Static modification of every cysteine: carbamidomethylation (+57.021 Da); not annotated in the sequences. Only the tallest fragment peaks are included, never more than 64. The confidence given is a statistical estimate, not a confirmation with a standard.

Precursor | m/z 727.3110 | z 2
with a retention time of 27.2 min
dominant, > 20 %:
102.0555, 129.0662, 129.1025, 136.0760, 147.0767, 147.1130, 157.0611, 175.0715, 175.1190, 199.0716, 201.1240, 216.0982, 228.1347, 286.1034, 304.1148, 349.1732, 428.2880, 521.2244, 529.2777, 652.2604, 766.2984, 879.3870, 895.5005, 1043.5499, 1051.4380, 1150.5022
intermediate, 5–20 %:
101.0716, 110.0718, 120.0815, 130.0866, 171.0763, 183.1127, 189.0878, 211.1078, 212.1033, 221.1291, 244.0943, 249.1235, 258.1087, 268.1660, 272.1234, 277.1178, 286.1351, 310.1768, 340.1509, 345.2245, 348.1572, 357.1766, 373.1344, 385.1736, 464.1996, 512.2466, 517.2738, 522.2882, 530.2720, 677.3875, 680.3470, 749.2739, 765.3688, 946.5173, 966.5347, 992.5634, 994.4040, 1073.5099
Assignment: SSEVGDLNMGDSDK
Probability correct: 0.99
Also possible: none
Modified residues: none | Formula: C56H92N16O27S | Calculated monoisotopic mass: 1452.6039 Da | Matched intensity: 51% | Order not shown by the fragments: S12-D13
Matched peaks: imm E at 102.0555, y1-H2O at 129.1025, y1-NH3 at 130.0866, a2 at 147.0767, y1 at 147.1130, b2-H2O at 157.0611, b2 at 175.0715, internal LN at 228.1347, internal VGD at 272.1234, b3-H2O at 286.1034, b3 at 304.1148, y3 at 349.1732, b4-H2O at 385.1736, y4 at 464.1996, y5 at 521.2244, y6 at 652.2604, y7-NH3 at 749.2739, y7 at 766.2984, y8 at 879.3870, y9 at 994.4040, y10 at 1051.4380, y11 at 1150.5022

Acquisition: The peptides result from digestion with trypsin. Fragmentation method: HCD.